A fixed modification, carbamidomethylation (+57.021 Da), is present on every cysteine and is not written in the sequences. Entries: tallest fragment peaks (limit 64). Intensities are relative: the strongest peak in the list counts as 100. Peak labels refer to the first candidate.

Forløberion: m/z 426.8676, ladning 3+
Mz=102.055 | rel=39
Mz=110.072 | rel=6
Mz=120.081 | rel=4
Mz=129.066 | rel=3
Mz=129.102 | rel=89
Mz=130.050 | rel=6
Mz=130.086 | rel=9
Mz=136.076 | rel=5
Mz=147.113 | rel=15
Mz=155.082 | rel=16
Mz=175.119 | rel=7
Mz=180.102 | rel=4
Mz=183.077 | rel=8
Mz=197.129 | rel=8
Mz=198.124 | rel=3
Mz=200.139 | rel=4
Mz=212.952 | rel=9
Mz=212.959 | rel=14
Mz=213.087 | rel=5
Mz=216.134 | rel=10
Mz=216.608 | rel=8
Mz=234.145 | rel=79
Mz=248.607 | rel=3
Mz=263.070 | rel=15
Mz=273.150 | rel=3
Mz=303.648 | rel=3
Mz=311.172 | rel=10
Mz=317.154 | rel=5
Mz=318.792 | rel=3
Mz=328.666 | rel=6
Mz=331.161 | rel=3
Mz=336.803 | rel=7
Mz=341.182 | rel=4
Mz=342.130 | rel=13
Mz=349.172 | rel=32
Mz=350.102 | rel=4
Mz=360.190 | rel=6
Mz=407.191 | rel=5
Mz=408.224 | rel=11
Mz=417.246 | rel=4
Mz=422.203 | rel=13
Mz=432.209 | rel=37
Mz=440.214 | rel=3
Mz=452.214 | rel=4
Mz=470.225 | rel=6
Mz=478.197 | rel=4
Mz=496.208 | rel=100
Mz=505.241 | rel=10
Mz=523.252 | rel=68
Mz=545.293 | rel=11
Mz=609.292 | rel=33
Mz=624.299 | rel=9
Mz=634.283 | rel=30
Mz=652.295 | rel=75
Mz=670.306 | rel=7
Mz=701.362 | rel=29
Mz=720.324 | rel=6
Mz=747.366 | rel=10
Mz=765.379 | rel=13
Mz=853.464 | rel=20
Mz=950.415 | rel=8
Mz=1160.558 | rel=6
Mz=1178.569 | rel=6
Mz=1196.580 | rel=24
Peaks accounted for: 102.055 a1, 129.102 y1-H2O, 130.086 y1-NH3, 147.113 y1, 183.077 b2-H2O, 200.139 int. AK, 213.087 int. PD, 216.134 y2-H2O, 216.608 y4-CH4SO++, 234.145 y2, 248.607 y4++, 263.070 int. M[Oxidation]D, 311.172 b3-H2O, 331.161 y3-H2O, 341.182 int. KPD, 342.130 int. PDE, 349.172 y3, 350.102 int. M[Oxidation]DS, 408.224 b4-H2O, 432.209 y4-CH4SO, 470.225 int. KPDE, 478.197 y4-H2O, 496.208 y4, 523.252 b5-H2O, 545.293 y5-CH4SO, 609.292 y5, 652.295 b6-H2O, 670.306 b6, 720.324 y6-H2O, 765.379 b7-H2O, 950.415 y8
Potential peptides: {"EAKPDELM[Oxidation]DSK": "99%"}
Mods: oxidation on M8; Calculated mass: 1277.5809 Da; Matched intensity: 72%; Bond coverage: 6 of 10; Protein match: Vesicle-associated membrane protein-associated protein A (VAPA, Q9P0L0); Position in protein: 115-125; Species: Homo sapiens; Order taken from the database: E1-K3, P4-E6

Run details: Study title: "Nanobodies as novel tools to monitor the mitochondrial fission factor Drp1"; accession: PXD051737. In terms of species, the sample is from Homo sapiens. Sample conditions: strain: HEK293; material: cell lysate pull-down (bound fraction); extract: nanotrap immunoprecipitation. Cleavage enzyme: trypsin. Data acquired on Q Exactive HF. Peaks come from MaxQuant's processed lists, in which most multiply charged fragments are given as 1+.